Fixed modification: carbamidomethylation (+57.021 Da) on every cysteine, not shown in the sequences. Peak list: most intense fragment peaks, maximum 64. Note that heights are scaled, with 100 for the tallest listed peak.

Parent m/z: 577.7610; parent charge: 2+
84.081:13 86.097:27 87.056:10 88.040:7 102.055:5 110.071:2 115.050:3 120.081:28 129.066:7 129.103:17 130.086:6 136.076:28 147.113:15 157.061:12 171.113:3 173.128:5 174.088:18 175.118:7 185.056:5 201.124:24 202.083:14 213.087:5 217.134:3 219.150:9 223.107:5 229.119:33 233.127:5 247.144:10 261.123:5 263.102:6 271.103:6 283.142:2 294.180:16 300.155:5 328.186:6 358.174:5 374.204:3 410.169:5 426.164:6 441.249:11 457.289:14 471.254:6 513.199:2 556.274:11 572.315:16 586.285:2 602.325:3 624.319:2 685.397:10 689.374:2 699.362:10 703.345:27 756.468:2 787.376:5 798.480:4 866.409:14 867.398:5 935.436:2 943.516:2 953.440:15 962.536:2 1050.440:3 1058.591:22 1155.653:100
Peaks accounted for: 147.11 (y1); 294.18 (y2); 441.25 (y3); 556.27 (y4); 703.35 (y5); 866.41 (y6); 953.44 (y7); 202.08 (b2); 129.10 (y1-H2O); 130.09 (y1-NH3); 935.44 (y7-H2O); 185.06 (b2-NH3); 271.10 (b3-H2O); 87.06 (a1); 174.09 (a2); 410.17 (internal-FDF); 426.16 (internal-YFD); 513.20 (internal-SYFD); 84.08 (imm. K-NH3); 88.04 (imm. D); 120.08 (imm. F); 136.08 (imm. Y)
Suggested sequence: NSSYFDFFK
Estimated confidence: 99%
Theoretical neutral mass: 1153.5080 Da
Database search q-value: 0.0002
Protein: Major facilitator superfamily (MFS) profile domain-containing protein (SMACR_08038, A0A8S8ZRH2)
Stretches of unproven order: N1-S2

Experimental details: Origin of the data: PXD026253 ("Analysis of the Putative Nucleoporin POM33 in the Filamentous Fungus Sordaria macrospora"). Species: Sordaria macrospora. Recorded for this sample: material: mycelium; medium: biomalt maize medium (BMM), liquid; time: 3 days growth; extract: anti-TagRFP-T pulldown, in-gel tryptic digest. Peptides were generated by digestion with trypsin. What were the spectra measured on? Q Exactive HF. Fragment m/z values are singly charged equivalents where a charge could be assigned, and as recorded otherwise.